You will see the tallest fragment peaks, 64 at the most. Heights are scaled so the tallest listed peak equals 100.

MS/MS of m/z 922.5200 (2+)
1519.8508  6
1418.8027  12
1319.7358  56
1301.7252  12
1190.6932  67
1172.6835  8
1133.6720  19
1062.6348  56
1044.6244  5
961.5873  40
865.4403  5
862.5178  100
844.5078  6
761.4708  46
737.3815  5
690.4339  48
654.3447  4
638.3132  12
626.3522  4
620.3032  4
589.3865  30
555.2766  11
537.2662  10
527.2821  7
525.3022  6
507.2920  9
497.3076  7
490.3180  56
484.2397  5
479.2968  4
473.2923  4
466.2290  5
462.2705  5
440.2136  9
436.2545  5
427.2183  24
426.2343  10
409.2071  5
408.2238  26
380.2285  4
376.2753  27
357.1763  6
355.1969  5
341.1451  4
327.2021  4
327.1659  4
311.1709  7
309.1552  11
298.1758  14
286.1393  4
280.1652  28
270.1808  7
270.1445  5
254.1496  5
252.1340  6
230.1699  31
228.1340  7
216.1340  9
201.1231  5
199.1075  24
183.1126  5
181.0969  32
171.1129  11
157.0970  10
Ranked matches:
* VGAPTVEGATVTATVNK(tmt)	0.99
Mods: a TMT 6/10/11-plex tag on K17; Monoisotopic mass: 1843.0254 Da; Cleavages seen: 15 of 16; Precursor neutral mass: 1843.025 Da; Order taken from the database: V1-G2
Ions assigned:
1519.8508  6 = y13+
1418.8027  12 = y12+
1319.7358  56 = y11+
1301.7252  12 = y11-H2O+
1190.6932  67 = y10+
1172.6835  8 = y10-H2O+
1133.6720  19 = y9+
1062.6348  56 = y8+
1044.6244  5 = y8-H2O+
961.5873  40 = y7+
865.4403  5 = b10-H2O+
862.5178  100 = y6+
844.5078  6 = y6-H2O+
761.4708  46 = y5+
737.3815  5 = unassigned
690.4339  48 = y4+
654.3447  4 = b7+
638.3132  12 = unassigned
626.3522  4 = a7+
620.3032  4 = unassigned
589.3865  30 = y3+
555.2766  11 = int(PTVEGA)
537.2662  10 = unassigned
527.2821  7 = unassigned
525.3022  6 = b6+
507.2920  9 = b6-H2O+
497.3076  7 = a6+
490.3180  56 = y2+
484.2397  5 = int(PTVEG)
479.2968  4 = unassigned
473.2923  4 = y2-NH3+
466.2290  5 = unassigned
462.2705  5 = unassigned
440.2136  9 = unassigned
436.2545  5 = unassigned
427.2183  24 = int(PTVE)
426.2343  10 = b5+
409.2071  5 = unassigned
408.2238  26 = b5-H2O+
380.2285  4 = unassigned
376.2753  27 = y1+
357.1763  6 = int(VEGA)
355.1969  5 = unassigned
341.1451  4 = unassigned
327.2021  4 = unassigned
327.1659  4 = int(GAPT)
311.1709  7 = unassigned
309.1552  11 = unassigned
298.1758  14 = int(PTV)
286.1393  4 = int(VEG)
280.1652  28 = int(PTV-H2O)
270.1808  7 = unassigned
270.1445  5 = int(APT)
254.1496  5 = unassigned
252.1340  6 = int(APT-H2O)
230.1699  31 = intact tag
228.1340  7 = b3+
216.1340  9 = unassigned
201.1231  5 = int(TV)
199.1075  24 = int(PT)
183.1126  5 = int(TV-H2O)
181.0969  32 = int(PT-H2O)
171.1129  11 = int(PT-CO)
157.0970  10 = b2+

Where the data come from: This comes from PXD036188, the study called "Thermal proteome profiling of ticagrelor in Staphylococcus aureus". Organism(s): Staphylococcus aureus. Sample details: tmt mix: ticagrelor doses and temperatures (2D thermal proteome profiling). Protease used: trypsin. MS used: Q Exactive.